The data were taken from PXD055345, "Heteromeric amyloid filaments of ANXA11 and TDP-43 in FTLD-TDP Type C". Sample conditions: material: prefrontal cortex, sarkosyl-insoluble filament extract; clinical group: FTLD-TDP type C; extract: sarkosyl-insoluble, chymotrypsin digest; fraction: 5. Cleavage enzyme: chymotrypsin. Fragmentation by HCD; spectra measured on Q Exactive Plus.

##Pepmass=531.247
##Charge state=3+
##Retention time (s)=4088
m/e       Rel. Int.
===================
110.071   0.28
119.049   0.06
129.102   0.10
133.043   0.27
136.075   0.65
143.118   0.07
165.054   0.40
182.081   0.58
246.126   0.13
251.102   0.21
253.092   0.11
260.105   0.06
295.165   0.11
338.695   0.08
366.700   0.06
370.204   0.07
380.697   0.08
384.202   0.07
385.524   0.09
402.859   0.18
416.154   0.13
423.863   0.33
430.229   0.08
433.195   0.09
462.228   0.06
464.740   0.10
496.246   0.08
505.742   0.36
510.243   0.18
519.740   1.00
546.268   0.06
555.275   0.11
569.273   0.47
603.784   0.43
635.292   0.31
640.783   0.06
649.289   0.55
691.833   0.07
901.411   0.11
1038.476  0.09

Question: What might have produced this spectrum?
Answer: {"DYHDTRIHVC(+57.02)LY": "99%"}

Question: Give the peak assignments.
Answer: 110.071 is Imm-H, 133.043 is Imm-C(cam), 136.075 is Imm-Y, 182.081 is y1+, 251.102 is a2+, 253.092 is int HD, 260.105 is int VC(+57.02), 295.165 is y2+, 416.154 is b3+, 510.243 is int HDTR, 519.740 is b8++, 569.273 is b9++, 649.289 is b10++, 901.411 is b7+, 1038.476 is b8+

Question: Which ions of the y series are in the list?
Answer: y1 and y2.

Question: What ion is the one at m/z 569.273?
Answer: You are looking at b9++ at m/z 569.273, which corresponds to the first 9 residues (DYHDTRIHV), charge 2+.